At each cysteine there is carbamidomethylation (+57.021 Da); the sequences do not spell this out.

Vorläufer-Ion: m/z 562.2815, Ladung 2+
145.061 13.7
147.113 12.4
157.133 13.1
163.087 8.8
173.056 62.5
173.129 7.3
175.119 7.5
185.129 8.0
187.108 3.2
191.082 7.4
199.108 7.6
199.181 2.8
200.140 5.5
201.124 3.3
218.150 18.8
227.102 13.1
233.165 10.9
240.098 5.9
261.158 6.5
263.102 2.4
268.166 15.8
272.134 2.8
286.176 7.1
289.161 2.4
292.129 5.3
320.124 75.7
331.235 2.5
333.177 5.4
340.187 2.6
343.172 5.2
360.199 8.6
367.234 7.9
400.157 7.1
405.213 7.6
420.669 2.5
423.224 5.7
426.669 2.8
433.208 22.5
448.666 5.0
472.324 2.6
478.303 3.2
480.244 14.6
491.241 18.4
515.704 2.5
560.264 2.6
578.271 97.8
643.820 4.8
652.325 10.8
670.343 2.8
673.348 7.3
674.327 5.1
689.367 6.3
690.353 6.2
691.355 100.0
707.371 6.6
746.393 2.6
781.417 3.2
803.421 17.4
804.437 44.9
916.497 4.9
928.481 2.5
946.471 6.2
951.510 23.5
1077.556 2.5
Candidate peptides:
1. [Carbamyl]-EFLLSMANR [high]
PTMs: carbamylation on the N-terminus
Chemical formula: C48H78N14O15S
Calculated mass: 1122.5492 Da
Share of listed intensity explained: 66%
Cleavages seen: 8 of 8
Source protein: Peptidyl-prolyl cis-trans isomerase G (PPIG, Q13427)
Protein positions: 107-115
Taxon: Homo sapiens
Measured neutral mass: 1122.548 Da
Residues whose order the peaks leave open: none
Ions assigned:
145.061 a1
173.056 b1
173.129 internal LS-CO
175.119 y1
201.124 internal LS
233.165 internal FL-CO
261.158 internal FL
272.134 y2-NH3
289.161 y2
292.129 a2
320.124 b2
343.172 y3-NH3
360.199 y3
405.213 a3
433.208 b3
491.241 y4
560.264 y5-H2O
578.271 y5
673.348 y6-H2O
674.327 y6-NH3
691.355 y6
804.437 y7
951.510 y8

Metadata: The sample analysed here came from Homo sapiens. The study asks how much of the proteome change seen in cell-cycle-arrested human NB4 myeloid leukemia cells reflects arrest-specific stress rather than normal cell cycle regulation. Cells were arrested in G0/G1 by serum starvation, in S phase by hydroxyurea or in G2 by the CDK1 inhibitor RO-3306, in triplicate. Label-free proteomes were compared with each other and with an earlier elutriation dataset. Sample details: strain: NB4; material: cells; medium: RPMI-1640; method: label-free nanoLC-MS/MS, Q Exactive, Top10 HCD. The digestion used trypsin. The method of fragmentation was HCD.